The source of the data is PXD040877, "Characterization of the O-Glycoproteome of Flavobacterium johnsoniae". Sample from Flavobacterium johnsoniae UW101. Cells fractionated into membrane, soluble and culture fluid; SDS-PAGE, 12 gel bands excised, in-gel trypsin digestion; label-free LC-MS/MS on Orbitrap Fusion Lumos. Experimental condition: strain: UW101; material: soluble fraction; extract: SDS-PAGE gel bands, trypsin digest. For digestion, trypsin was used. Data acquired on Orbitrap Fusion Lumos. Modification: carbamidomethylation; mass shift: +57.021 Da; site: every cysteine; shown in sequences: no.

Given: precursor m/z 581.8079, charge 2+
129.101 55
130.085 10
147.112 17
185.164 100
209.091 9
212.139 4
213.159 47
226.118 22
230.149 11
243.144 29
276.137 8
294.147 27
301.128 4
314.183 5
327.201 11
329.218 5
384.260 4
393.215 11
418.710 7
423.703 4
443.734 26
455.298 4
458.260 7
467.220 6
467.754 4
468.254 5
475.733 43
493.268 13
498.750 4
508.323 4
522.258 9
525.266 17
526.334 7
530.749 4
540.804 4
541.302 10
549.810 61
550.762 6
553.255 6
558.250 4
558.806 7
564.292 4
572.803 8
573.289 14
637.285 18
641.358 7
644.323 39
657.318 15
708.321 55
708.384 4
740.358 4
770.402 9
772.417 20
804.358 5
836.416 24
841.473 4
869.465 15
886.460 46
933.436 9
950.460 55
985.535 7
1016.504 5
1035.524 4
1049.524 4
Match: LVNKADEVM[Oxidation]K
Estimated confidence: 0.99
Formula: C49H87N13O17S | Precursor mass error: -4.4 ppm | Matched intensity: 86% | Bond coverage: 9 of 9 | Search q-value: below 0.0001 | Organism: Flavobacterium johnsoniae | Order not shown by the fragments: none
Fragment assignments: y1-H2O 129.101 | y1-NH3 130.085 | y1 147.112 | a2 185.164 | b2 213.159 | y2-CH4SO 230.149 | internal NK 243.144 | y2-H2O 276.137 | y2 294.147 | internal NKA 314.183 | b3 327.201 | y3-CH4SO 329.218 | y3 393.215 | y7^2 418.710 | y8-CH4SO^2 443.734 | b4 455.298 | y4-CH4SO 458.260 | y8-NH3^2 467.220 | y8^2 475.733 | y9-CH4SO^2 493.268 | b5-H2O 508.323 | y4 522.258 | y9^2 525.266 | b5 526.334 | prec-CH4SO^2 549.810 | prec-H2O^2 572.803 | prec-NH3^2 573.289 | y5 637.285 | b6 641.358 | y6-CH4SO 644.323 | y6 708.321 | b7 770.402 | y7-CH4SO 772.417 | y7 836.416 | a8 841.473 | b8 869.465 | y8-CH4SO 886.460 | y8-NH3 933.436 | y8 950.460 | b9 1016.504 | y9 1049.524